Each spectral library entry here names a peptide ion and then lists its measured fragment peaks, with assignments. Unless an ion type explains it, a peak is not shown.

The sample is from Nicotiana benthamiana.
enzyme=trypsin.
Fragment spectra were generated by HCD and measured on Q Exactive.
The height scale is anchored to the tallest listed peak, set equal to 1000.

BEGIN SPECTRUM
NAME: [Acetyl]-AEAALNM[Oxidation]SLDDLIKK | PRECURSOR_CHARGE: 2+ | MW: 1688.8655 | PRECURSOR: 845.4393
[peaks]
157.134(24) = int. AL-CO
185.128(22) = int. AL
201.087(21) = int. EA
201.123(69) = int. SL
228.133(62) = int. LN
229.118(22) = int. LD
243.097(465) = b_2
257.197(30) = y_2-H2O
272.124(51) = int. EAA
275.207(177) = y_2
286.138(47) = a_3
296.125(27) = b_3-H2O
299.171(38) = int. ALN
314.134(1000) = b_3
367.160(24) = b_4-H2O
385.171(777) = b_4
388.290(62) = y_3
498.255(121) = b_5
501.375(75) = y_4
596.814(71) = y_10^2
616.402(123) = y_5
644.843(22) = y_11-NH3^2
653.356(79) = y_11^2
688.877(55) = y_12^2
689.375(56) = y_12^2 isotope
724.400(58) = y_13^2
731.431(78) = y_6
741.323(24) = b_7-H2O
759.330(82) = b_7
788.915(27) = y_14^2
813.440(89) = parent-CH4SO^2
836.929(39) = parent-NH3^2
931.544(195) = y_8
1014.586(73) = y_9-CH4SO
1078.580(135) = y_9
1128.624(199) = y_10-CH4SO
1175.603(69) = y_10-NH3
1192.621(359) = y_10
1241.706(119) = y_11-CH4SO
1288.684(42) = y_11-NH3
1305.705(187) = y_11
1312.744(64) = y_12-CH4SO
1376.744(110) = y_12
1447.782(35) = y_13
END SPECTRUM
Posterior probability: 99%

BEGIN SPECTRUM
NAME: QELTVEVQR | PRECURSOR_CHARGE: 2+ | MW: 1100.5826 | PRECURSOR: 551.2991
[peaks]
173.129(171) = int. TV-CO
175.119(400) = y_1
187.143(70) = int. LT-CO
197.128(70) = int. LT-H2O
201.124(132) = int. TV
215.139(107) = int. LT
229.118(46) = int. VE
230.113(211) = a_2
240.098(413) = b_2-H2O
241.081(128) = b_2-NH3
258.108(258) = b_2
286.151(165) = y_2-NH3
303.179(123) = y_2
353.181(142) = b_3-H2O
354.164(101) = b_3-NH3
371.193(105) = b_3
402.246(302) = y_3
455.214(173) = b_4-NH3
531.289(818) = y_4
542.291(922) = parent-H2O^2
630.357(643) = y_5
682.341(58) = b_6-H2O
731.404(1000) = y_6
844.488(890) = y_7
973.527(121) = y_8
END SPECTRUM
Posterior probability: 99%

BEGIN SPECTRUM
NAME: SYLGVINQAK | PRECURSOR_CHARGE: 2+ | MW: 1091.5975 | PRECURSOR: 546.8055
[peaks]
201.123(119) = y_2-NH3
218.150(83) = y_2
223.107(1000) = a_2
251.102(563) = b_2
460.252(177) = y_4
573.334(295) = y_5
672.410(87) = y_6
712.389(160) = y_7-NH3
729.424(552) = y_7
842.511(276) = y_8
END SPECTRUM
Posterior probability: 99%